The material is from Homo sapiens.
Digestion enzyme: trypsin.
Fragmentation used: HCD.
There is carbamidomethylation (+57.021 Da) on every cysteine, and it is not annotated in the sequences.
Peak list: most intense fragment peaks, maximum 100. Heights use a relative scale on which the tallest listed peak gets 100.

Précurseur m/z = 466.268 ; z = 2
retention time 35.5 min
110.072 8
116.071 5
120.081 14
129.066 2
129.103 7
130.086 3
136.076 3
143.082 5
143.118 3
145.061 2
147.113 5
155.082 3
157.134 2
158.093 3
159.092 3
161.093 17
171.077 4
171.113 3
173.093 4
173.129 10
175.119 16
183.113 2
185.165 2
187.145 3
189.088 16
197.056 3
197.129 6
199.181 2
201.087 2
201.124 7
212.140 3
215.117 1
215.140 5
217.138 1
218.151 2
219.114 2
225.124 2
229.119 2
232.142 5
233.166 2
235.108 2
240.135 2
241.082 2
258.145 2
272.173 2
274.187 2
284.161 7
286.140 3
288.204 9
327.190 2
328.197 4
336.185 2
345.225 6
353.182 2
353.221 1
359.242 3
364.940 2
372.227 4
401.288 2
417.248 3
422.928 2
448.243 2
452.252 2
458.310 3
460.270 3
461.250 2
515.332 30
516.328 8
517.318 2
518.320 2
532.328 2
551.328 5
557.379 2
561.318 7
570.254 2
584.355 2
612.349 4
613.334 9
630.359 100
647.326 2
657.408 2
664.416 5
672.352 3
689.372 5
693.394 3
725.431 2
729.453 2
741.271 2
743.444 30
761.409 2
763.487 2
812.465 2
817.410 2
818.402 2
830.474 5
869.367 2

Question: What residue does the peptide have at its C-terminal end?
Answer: Arginine, written R.

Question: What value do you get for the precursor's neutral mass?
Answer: Using (m/z − 1.00728) × 2, the mass is 930.521 Da.

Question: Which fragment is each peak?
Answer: int. GL-CO 143.12; y1-NH3 158.09; a2 161.09; b2-H2O 171.08; int. GL 171.11; int. SI-CO 173.13; y1 175.12; int. SI-H2O 183.11; b2 189.09; int. SI 201.12; y2-NH3 215.12; int. IN[Deamidated] 229.12; y2 232.14; b3-H2O 284.16; int. IN[Deamidated]G 286.14; y3-NH3 328.20; y3 345.23; y7++ 372.23; y4 458.31; y5 515.33; y6-NH3 613.33; y6 630.36; y7 743.44; y8-H2O 812.47; y8 830.47

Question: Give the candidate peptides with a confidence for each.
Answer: TSIN[Deamidated]GLLGR
ID confidence: near certain, 99%